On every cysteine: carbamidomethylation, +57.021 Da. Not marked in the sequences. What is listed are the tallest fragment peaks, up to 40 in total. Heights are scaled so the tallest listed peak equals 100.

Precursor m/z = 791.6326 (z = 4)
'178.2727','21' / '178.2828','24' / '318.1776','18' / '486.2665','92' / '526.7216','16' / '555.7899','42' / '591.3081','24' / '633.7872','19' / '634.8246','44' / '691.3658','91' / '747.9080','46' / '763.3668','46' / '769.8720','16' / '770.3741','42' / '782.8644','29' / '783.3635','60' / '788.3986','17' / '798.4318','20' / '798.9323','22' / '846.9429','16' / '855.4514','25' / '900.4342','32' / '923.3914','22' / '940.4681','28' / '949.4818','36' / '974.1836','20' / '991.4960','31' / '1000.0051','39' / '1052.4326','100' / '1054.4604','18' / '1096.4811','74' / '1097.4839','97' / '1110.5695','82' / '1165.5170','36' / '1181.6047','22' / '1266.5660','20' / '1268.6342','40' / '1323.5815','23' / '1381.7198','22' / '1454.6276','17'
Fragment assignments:
- 526.7216: b8++
- 555.7899: y9++
- 591.3081: y10++
- 633.7872: b10++
- 634.8246: y11++
- 691.3658: y12++
- 747.9080: y13++
- 763.3668: b6+
- 798.4318: y14++
- 798.9323: y14++ M+1
- 846.9429: y15-NH3++
- 855.4514: y15++
- 900.4342: y7+
- 923.3914: b7+
- 949.4818: y17++
- 991.4960: y18-NH3++
- 1000.0051: y18++
- 1052.4326: b8+
- 1110.5695: y9+
- 1165.5170: b9+
- 1181.6047: y10+
- 1266.5660: b10+
- 1268.6342: y11+
- 1323.5815: b11+
- 1381.7198: y12+
- 1454.6276: b12+
Ranking: {"KLEDNYCEITGMNTLLSAPIHTQMQQK": 0.99}
Modified residues: only the fixed ones; Molecular formula: C134H219N37O45S3; Share of listed intensity explained: 63%; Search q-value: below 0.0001; Taxon: Homo sapiens; Observed mass: 3162.501 Da; Order taken from the database: K1-Y6, P19-I20, H21-K27

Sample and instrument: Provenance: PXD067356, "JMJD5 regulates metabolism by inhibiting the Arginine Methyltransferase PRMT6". The study's record names Homo sapiens and Mus musculus. Sample details: genotype: JMJD5 wild type. Digestion was done with trypsin. Precursors were fragmented using HCD; instrument: Orbitrap Fusion Lumos.